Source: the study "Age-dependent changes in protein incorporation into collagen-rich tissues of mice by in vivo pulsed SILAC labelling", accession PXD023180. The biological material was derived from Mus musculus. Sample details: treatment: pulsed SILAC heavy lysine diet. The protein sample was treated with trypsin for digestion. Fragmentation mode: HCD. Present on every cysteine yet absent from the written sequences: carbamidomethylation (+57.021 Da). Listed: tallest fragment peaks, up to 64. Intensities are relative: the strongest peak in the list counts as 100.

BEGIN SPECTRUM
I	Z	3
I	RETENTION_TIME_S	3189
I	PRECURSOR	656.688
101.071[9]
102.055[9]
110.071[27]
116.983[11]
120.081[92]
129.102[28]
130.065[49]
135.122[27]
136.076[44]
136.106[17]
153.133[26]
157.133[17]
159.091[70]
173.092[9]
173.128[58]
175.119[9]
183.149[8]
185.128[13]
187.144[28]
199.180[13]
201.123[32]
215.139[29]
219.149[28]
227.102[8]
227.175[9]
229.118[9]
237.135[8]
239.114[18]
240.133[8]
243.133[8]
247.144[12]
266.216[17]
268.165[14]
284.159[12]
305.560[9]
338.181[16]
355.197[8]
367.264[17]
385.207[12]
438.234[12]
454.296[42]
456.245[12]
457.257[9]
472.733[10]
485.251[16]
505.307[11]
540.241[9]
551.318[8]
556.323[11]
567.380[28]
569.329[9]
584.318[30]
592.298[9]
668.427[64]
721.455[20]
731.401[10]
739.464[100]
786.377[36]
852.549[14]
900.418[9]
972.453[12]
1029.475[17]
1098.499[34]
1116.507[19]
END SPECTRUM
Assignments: y(1) +K[Label:13C(6)] at 153.13, y(2) +I at 266.22, y(3) +T at 367.26, y(4) +S at 454.30, y(5) +I at 567.38, y(6) +T at 668.43, y(7) +A at 739.46, y(8) +L at 852.55, b(2) +FV at 247.14, b(4) +TH at 485.25, b(5) +V at 584.32, b(7) +SD at 786.38, b(8) +W at 972.45, b(9) +G at 1029.48, b(10) +S at 1116.51, y(1)-H2O at 135.12, y(1)-NH3 at 136.11, y(7)-H2O at 721.46, b(10)-H2O at 1098.50, a(2) at 219.15, a(4) at 457.26, a(5) at 556.32, LA-CO internal at 157.13, AT internal at 173.09, VT-CO internal at 173.13, LA internal at 185.13, TI-CO internal at 187.14, VT internal at 201.12, TI internal at 215.14, HV internal at 237.14, TH internal at 239.11, VTH internal at 338.18, Imm-H at 110.07, Imm-F at 120.08, Imm-W at 159.09
Peptide: FVTHVSDWGSLATISTIK[Label:13C(6)] (prob. 99%)
PTMs: a heavy SILAC label on K18 | Bonds covered: 14 of 17 | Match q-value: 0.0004 | Order not shown by the fragments: F1-V2, T3-H4, S6-D7